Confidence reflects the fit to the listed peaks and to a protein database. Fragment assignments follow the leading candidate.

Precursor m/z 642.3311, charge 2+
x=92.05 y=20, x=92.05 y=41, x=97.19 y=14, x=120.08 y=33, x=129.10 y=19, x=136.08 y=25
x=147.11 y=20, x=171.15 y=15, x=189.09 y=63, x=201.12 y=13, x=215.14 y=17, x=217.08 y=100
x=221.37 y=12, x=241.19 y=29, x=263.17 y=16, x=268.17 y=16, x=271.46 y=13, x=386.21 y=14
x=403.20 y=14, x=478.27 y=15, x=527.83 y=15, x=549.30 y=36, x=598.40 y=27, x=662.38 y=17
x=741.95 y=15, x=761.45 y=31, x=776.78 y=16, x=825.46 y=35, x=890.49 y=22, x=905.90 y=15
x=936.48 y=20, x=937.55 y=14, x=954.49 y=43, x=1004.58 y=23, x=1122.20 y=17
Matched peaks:
y1 147.11
y4 478.27
y5 549.30
y6 662.38
y7 825.46
y8 954.49
b2 217.08
y1-H2O 129.10
y2-NH3 201.12
y7-CH4SO 761.45
y8-CH4SO 890.49
y8-H2O 936.48
a2 189.09
AM(+15.99)LA internal 403.20
imm Y 136.08
Ranked matches: {"SEIEYLAM(+15.99)LAK": "99%"}
Elemental formula: C57H94N12O19S; Calculated monoisotopic mass: 1282.6479 Da; Share of listed intensity explained: 55%; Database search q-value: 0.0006

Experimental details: Experimental condition: organism: bacterioplankton community (unclassified bacteria); material: seawater, 0.2-3 µm filter fraction (free-living bacteria); setting: coastal North Sea, 1 m depth, spring phytoplankton bloom; time: sampling day 7; time of day: 9 pm (late); fraction: gel slice 20. Protein cleavage by trypsin. Instrument and fragmentation method: Q Exactive, HCD.